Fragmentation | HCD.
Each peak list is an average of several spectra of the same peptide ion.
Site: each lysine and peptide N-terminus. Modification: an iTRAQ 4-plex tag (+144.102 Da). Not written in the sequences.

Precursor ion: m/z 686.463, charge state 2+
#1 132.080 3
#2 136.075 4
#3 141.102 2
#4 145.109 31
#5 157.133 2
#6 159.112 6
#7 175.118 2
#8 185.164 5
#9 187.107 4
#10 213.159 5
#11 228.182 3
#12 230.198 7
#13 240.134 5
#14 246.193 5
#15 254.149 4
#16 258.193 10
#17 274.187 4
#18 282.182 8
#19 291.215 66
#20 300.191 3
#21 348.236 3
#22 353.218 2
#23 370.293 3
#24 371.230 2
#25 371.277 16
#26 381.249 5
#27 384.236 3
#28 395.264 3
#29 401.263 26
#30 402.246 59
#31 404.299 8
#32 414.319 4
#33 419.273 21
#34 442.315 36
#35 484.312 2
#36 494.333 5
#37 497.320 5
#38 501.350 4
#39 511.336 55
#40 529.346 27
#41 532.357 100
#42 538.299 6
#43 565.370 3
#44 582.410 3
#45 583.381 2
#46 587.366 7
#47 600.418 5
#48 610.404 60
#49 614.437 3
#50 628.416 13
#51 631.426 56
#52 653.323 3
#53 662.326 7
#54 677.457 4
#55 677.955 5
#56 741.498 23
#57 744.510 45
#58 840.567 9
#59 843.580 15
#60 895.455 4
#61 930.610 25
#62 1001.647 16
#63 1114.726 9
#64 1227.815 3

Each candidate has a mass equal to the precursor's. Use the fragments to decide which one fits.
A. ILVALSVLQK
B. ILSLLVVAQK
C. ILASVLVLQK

Option C. The b and y ion matches total 10 for A, 7 for B and 16 for C.

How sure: 0.99
Marked peaks: 145.109 [cleaved tag]; 159.112 [internal SV-CO]; 185.164 [internal VL-CO]; 187.107 [internal SV]; 213.159 [internal VL]; 230.198 [a1]; 258.193 [b1]; 274.187 [y1-NH3]; 282.182 [internal SVL-H2O]; 291.215 [y1]; 300.191 [internal SVL]; 371.230 [internal LASV]; 371.277 [b2]; 401.263 [y2-H2O]; 402.246 [y2-NH3]; 414.319 [a3]; 419.273 [y2]; 442.315 [b3]; 501.350 [a4]; 511.336 [b4-H2O]; 529.346 [b4]; 532.357 [y3]; 600.418 [a5]; 610.404 [b5-H2O]; 628.416 [b5]; 631.426 [y4]; 677.457 [prec-H2O 2+]; 677.955 [prec-NH3 2+]; 741.498 [b6]; 744.510 [y5]; 840.567 [b7]; 843.580 [y6]; 930.610 [y7]; 1001.647 [y8]; 1114.726 [y9]